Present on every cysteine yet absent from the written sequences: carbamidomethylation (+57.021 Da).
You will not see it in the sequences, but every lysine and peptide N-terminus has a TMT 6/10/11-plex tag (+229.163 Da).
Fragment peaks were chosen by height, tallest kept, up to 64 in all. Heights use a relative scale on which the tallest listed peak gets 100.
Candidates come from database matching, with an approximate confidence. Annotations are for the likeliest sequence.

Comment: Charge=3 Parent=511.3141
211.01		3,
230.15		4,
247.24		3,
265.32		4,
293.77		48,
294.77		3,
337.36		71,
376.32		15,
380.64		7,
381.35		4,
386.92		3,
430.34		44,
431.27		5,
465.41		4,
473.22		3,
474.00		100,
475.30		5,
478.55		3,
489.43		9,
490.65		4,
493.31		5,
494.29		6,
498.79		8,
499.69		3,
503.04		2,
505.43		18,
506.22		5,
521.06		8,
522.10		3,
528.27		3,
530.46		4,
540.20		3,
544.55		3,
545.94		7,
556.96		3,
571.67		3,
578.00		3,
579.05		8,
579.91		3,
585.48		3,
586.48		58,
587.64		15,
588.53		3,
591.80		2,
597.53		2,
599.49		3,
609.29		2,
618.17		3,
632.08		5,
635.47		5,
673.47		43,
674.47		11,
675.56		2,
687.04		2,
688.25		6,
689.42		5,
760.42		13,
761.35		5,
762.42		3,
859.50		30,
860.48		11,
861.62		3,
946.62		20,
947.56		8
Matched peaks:
376.32 → y1+ +K
489.43 → y2+ +L
586.48 → y3+ +P
293.77 → y3++
673.47 → y4+ +S
337.36 → y4++
386.92 → y5++ +V
760.42 → b5+
859.50 → b6+ +V
430.34 → b6++
946.62 → b7+ +S
474.00 → b7++
579.05 → b9++ +PL
505.43 → p-H2O+++
587.64 → y3+ M+1
674.47 → y4+ M+1
761.35 → b5+ M+1
860.48 → b6+ M+1
947.56 → b7+ M+1
Proposed peptide: TLMNAVSPLK - almost certain
Modifications: only the fixed ones
Formula: C63[13C]8H124N14[15N]2O18S
Monoisotopic mass: 1530.9209 Da
Mass error: -0.3 ppm
Explained intensity: 75%
Bonds covered: 5 of 9
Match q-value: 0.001
Species: Homo sapiens
Order not shown by the fragments: T1-A5

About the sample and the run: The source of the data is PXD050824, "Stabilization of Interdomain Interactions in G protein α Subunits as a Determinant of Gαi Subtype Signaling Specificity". Taxonomy: Homo sapiens. Proteins were digested with trypsin. Acquisition: CID on Orbitrap Fusion. Low-resolution MS/MS; allow 0.5 m/z on fragment masses.